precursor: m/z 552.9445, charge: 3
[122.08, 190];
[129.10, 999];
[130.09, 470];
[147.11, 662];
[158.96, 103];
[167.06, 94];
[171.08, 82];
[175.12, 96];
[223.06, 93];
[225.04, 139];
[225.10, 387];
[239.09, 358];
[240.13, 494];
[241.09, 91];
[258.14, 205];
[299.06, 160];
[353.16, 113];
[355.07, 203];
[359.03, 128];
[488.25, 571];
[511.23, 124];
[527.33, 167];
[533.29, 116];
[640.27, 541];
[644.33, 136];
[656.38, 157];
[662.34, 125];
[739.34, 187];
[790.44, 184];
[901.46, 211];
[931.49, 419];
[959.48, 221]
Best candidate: HSGASAEVQKEEEKK (very high)
Modified residues: none; Formula: C68H113N21O27; Precursor error: +0.1 ppm; Share of listed intensity explained: 54%; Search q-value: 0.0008; Protein match: DnaJ homolog subfamily C member 7 (DNAJC7, Q99615); Location: 413-427; Organism: Homo sapiens; Observed mass: 1655.812 Da; Stretches of unproven order: H1-S2, G3-A4, S5-A6, E12-K14
Fragment ions: y1 147.11 | y4 533.29 | y5 662.34 | y6 790.44 | b2 225.10 | b4 353.16 | b6 511.23 | b7 640.27 | b8 739.34 | y1-H2O 129.10 | y1-NH3 130.09 | y4-H2O++ 258.14 | y5-H2O 644.33 | y7-NH3 901.46

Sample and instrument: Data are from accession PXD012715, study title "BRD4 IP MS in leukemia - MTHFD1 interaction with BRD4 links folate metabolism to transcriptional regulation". The sample originates from Homo sapiens. Enzyme: trypsin. Fragmentation by HCD; spectra measured on Q Exactive.